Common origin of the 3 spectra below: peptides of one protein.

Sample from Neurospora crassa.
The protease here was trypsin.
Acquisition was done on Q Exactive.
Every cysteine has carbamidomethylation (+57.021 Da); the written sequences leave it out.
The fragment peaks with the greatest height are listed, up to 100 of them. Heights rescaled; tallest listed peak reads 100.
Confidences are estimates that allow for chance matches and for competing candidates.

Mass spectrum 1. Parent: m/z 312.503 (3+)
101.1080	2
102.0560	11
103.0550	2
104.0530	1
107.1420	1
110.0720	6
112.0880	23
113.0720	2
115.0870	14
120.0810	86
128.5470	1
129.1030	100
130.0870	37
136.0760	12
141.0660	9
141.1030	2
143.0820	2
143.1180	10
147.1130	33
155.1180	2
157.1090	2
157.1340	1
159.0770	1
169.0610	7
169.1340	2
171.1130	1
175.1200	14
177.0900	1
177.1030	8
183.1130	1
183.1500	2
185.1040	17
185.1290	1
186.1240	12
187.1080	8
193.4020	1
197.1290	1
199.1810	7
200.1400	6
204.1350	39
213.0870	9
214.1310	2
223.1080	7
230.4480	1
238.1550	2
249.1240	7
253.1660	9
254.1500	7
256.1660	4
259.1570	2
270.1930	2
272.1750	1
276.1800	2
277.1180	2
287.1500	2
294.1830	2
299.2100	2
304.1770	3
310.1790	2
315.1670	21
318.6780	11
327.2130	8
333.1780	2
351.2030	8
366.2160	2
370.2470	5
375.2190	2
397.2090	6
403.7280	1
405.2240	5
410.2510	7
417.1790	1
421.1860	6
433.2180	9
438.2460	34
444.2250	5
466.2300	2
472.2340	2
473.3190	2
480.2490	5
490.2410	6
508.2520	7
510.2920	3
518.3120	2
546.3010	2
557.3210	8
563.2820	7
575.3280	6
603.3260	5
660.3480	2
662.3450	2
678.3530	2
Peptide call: EGLRFEGK
Posterior probability: 99%
Assignments:
ion	m/z
immonium K	101.11
a1	102.06
immonium R-17	112.09
immonium F	120.08
y1-18	129.10
y1-17	130.09
GL-28 internal	143.12
y1	147.11
a2	159.08
b2-18	169.06
GL internal	171.11
y2-18	186.12
y2-17	187.11
y2	204.14
FE-28 internal	249.12
LR internal	270.19
RF-28 internal	276.18
FE internal	277.12
RF internal	304.18
y3-18	315.17
y5(2+)	318.68
GLR internal	327.21
y3	333.18
y6-18(2+)	366.22
y6(2+)	375.22
y7(2+)	403.73
RFE internal	433.22
b4-18	438.25
y4	480.25
RFEG internal	490.24
LRFE internal	546.30
a5	575.33
b5	603.33

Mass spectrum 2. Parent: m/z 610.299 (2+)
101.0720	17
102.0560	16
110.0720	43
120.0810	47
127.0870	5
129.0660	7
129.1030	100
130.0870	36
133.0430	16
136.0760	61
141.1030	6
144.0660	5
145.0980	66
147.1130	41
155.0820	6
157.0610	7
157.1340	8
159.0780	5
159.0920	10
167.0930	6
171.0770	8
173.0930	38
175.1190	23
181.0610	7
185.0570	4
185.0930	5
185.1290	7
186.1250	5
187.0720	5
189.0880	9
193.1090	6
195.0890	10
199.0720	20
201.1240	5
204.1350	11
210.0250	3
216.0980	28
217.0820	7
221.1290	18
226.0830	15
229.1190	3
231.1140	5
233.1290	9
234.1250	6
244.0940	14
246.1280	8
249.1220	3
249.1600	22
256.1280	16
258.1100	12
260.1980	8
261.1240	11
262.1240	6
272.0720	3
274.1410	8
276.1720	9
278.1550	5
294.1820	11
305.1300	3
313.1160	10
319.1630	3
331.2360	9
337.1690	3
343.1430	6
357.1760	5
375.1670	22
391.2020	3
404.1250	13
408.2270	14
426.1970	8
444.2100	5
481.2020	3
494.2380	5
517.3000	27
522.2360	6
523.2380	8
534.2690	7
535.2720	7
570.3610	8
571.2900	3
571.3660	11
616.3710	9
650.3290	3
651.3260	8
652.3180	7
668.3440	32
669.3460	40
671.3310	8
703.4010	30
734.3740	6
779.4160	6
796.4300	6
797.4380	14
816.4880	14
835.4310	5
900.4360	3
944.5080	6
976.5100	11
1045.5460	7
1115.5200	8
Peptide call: NECLSVGEAIK
Posterior probability: 90%
Assignments:
ion	m/z
immonium E	102.06
y1-18	129.10
y1-17	130.09
immonium C(cam)	133.04
y1	147.11
a2	216.10
b2-18	226.08
b2	244.09
y2	260.20
y3	331.24
b3	404.13
y5	517.30
y6	616.37
y7	703.40
y8	816.49
y9	976.51

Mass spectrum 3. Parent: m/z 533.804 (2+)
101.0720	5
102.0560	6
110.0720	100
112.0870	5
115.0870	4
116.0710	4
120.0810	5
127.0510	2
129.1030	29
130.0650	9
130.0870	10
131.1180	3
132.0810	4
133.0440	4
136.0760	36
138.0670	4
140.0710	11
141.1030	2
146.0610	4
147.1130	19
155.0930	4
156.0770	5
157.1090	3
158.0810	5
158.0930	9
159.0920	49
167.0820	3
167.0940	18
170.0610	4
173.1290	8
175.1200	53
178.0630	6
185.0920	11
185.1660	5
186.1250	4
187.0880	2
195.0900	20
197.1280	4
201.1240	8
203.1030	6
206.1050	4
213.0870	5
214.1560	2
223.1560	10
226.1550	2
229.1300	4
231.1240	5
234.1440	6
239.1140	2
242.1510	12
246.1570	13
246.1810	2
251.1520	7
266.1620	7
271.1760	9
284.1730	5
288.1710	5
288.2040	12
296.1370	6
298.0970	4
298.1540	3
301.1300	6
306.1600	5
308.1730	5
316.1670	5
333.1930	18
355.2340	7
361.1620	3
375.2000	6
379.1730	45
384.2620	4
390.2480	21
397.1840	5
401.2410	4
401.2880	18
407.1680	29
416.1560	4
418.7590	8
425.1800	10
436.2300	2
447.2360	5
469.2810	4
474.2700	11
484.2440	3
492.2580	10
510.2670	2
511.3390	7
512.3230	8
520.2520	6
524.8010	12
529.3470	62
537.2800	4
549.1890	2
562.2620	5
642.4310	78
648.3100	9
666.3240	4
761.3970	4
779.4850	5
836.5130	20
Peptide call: ETGHIQILR
Posterior probability: 99%
Assignments:
ion	m/z
immonium Q	101.07
a1	102.06
immonium H	110.07
immonium R-17	112.09
y1-18	157.11
y1-17	158.09
GH-28 internal	167.09
y1	175.12
GH internal	195.09
a2	203.10
b2-18	213.09
IQ-28 internal	214.16
HI-28 internal	223.16
IQ internal	242.15
HI internal	251.15
y2-17	271.18
y2	288.20
TGH internal	296.14
GHI internal	308.17
IQI internal	355.23
y3-17	384.26
y6(2+)	390.25
a4	397.18
y3	401.29
b4-18	407.17
y7(2+)	418.76
b4	425.18
GHIQ internal	436.23
y8(2+)	469.28
y4-18	511.34
y4-17	512.32
b5-18	520.25
prec-18(2+)	524.80
y4	529.35
y5	642.43
b6-18	648.31
b6	666.32
b7-18	761.40
y6	779.49
y7	836.51

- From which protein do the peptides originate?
  dihydroxy-acid dehydratase (NCU04579, Q1K658).

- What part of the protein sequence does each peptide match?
  NECLSVGEAIK (267-277), ETGHIQILR (412-420), EGLRFEGK (436-443).

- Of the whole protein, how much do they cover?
  The sequence coverage is 28 of 596 residues, equal to 5%.